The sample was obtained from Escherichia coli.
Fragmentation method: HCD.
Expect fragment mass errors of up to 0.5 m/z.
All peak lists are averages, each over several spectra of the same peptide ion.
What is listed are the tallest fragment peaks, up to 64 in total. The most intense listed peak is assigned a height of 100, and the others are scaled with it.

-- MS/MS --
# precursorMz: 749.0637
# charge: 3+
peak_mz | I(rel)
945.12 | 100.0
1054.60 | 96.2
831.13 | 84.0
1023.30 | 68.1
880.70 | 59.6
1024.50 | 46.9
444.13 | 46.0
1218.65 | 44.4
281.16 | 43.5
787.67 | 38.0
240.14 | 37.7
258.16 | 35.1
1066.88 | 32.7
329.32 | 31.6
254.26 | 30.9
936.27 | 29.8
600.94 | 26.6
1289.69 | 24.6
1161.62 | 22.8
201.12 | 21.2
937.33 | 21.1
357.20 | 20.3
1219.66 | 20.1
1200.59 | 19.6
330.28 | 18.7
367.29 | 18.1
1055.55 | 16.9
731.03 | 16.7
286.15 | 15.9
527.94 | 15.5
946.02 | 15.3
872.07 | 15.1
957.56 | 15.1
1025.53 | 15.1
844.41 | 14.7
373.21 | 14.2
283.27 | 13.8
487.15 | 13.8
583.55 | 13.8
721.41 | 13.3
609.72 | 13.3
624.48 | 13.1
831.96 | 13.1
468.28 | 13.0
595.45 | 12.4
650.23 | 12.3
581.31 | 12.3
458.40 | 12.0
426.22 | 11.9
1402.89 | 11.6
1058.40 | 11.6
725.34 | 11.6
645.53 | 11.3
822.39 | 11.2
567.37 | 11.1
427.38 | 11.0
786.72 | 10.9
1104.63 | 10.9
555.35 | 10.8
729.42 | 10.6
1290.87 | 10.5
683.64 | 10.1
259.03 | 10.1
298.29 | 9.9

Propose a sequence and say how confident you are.
LSGVEVSGNLAGHSAEIEQL[Label:13C(6)]TK, confident, 99%

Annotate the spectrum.
y18++	945.12
y16++	831.13
y20++	1023.30
y17++	880.70
y11	1218.65
y15++	787.67
b3-H2O	240.14
b3	258.16
y21++	1066.88
y11-H2O++	600.94
y12	1289.69
y10	1161.62
b2	201.12
b4	357.20
y11 13C	1219.66
y11-H2O	1200.59
y3	367.29
y11++	609.72
b5-H2O or y13+++	468.28
y13	1402.89
y12++	645.53
b6-H2O	567.37
b8	729.42
y12 13C	1290.87

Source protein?
Outer membrane protein assembly factor BamA (bamA, P0A940), residues 268 to 289.

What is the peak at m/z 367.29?
The m/z 367.29 peak is y3, meaning the last 3 residues (LTK), charge 1+.

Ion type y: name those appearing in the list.
y3, y10, y11, y12, y13, y15, y16, y17, y18, y20 and y21.

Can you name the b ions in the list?
b2, b3, b4 and b8.